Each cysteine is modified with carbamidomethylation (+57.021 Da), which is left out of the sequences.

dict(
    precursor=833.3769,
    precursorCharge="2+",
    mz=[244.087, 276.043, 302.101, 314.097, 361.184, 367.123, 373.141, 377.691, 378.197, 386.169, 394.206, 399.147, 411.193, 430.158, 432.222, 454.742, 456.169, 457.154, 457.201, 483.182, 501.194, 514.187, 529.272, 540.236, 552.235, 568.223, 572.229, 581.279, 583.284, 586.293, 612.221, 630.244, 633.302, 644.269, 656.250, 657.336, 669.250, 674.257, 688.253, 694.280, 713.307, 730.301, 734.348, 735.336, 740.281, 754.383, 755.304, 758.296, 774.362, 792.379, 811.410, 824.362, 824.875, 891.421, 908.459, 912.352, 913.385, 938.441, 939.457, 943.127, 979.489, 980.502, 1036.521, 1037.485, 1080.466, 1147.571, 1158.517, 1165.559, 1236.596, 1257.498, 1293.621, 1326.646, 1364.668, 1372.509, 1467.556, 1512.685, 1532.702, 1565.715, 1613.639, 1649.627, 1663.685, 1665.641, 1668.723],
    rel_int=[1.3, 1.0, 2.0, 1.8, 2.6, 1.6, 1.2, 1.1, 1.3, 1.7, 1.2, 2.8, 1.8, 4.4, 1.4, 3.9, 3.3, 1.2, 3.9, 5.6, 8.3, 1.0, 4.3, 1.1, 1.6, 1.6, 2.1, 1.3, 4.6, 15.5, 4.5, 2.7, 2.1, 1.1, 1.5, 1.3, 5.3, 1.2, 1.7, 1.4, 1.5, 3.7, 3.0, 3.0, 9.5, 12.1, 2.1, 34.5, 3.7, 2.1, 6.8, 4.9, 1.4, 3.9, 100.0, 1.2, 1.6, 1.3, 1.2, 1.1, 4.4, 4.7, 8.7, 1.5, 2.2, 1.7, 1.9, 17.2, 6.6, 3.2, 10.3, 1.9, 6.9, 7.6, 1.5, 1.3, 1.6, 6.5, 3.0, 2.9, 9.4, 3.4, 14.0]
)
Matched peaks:
908.459  y10
758.296  b9
1165.559  y13
586.293  y6
754.383  y8
1293.621  y15
740.281  b9-H2O
1036.521  y12
501.194  b6
1364.668  y16
811.410  y9
1236.596  y14
483.182  b6-H2O
669.250  b8-H2O
824.362  parent-H2O 2+
583.284  y13 2+
612.221  b7-H2O
979.489  y11
430.158  b5
529.272  y5
891.421  y10-NH3
730.301  a9
630.244  b7
361.184  y3
1080.466  b13
302.101  b3
1147.571  y13-H2O
1532.702  y18-H2O
432.222  y4
824.875  parent-NH3 2+
657.336  y7
394.206  internal-PAGPA
373.141  b4
Putative peptide: DGEAGAQ(deam)GAPGPAGPAGER
Posterior probability: 0.99
Runners-up: n/a
Modifications: deamidation on Q7
Elemental formula: C67H104N22O28
Calculated mass: 1664.7390 Da
Precursor error: +0.1 ppm
Explained intensity: 70%
Cleavages seen: 14 of 18
Taxon: Mus musculus
Measured neutral mass: 1664.739 Da

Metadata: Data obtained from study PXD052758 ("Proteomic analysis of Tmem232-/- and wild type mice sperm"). The sample derives from Mus musculus. Experimental condition: material: sperm from caudal epididymis; time: 8 weeks old; multiplexed genotypes: Tmem232 knockout and wild type. Digestion was done with trypsin. Recorded on timsTOF Pro. These are deconvoluted peaks, so an ion of higher charge, the precursor included, can appear at its 1+ m/z.